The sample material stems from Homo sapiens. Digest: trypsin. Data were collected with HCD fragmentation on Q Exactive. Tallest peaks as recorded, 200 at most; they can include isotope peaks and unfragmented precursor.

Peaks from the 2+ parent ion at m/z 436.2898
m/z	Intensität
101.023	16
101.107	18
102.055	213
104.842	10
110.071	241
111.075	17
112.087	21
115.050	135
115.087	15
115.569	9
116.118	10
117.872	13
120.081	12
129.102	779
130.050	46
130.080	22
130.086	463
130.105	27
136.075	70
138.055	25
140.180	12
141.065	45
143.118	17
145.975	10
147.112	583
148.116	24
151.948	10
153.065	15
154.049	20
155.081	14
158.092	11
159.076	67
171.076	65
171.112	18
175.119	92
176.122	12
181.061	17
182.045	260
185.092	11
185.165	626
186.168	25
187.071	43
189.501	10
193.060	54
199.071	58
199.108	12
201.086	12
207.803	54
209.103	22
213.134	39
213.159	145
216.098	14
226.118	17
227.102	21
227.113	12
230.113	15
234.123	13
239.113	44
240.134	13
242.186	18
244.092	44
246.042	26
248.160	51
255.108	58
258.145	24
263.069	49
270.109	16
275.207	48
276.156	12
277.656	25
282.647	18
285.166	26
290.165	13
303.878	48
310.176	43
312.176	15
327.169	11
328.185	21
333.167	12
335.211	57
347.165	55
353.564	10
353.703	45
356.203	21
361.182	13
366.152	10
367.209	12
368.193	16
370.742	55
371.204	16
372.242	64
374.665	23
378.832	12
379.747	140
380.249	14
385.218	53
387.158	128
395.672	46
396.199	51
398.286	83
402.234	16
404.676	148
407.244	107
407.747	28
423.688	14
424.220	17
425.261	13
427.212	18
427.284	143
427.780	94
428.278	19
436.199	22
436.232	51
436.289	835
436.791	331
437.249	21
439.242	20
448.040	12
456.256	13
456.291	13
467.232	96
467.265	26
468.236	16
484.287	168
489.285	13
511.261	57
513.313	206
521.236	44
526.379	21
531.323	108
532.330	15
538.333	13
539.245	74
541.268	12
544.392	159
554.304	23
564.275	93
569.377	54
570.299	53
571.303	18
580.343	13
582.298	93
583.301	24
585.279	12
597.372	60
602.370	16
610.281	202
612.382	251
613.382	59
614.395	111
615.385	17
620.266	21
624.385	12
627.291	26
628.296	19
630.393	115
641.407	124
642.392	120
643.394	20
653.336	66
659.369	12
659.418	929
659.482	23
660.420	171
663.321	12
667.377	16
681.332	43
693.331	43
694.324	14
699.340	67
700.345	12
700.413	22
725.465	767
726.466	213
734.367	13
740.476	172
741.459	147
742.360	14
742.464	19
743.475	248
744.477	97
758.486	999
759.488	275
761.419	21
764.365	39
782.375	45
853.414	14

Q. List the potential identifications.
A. IVDRLKK
Confidence in the match: firm, 98%

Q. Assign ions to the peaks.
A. K immonium = 101.107; R-17 immonium = 112.087; y1-18 = 129.102; y1-17 = 130.086; y1 = 147.112; y1+i = 148.116; a2 = 185.165; a2+i = 186.168; b2 = 213.159; int(LK) = 242.186; y2 = 275.207; b3-18 = 310.176; b3 = 328.185; y6-18^2 = 370.742; int(VDR) = 371.204; y6^2 = 379.747; y6^2+i = 380.249; int(DRL) = 385.218; int(RLK) = 398.286; p-18^2 = 427.284; p-17^2 = 427.780; p-17^2+i = 428.278; p^2 = 436.289; p^2+i = 436.791; a4 = 456.291; b4-17 = 467.265; b4 = 484.287; int(DRLK) = 513.313; y4-18 = 526.379; y4 = 544.392; a5 = 569.377; b5-17 = 580.343; b5 = 597.372; y5-18 = 641.407; y5-17 = 642.392; y5-17+i = 643.394; y5 = 659.418; y5+i = 660.420; b6 = 725.465; b6+i = 726.466; y6-18 = 740.476; y6-17 = 741.459; y6-17+i = 742.464; y6 = 758.486; y6+i = 759.488

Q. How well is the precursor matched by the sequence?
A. Calculated m/z 436.2898 implies an error of 0.0 ppm.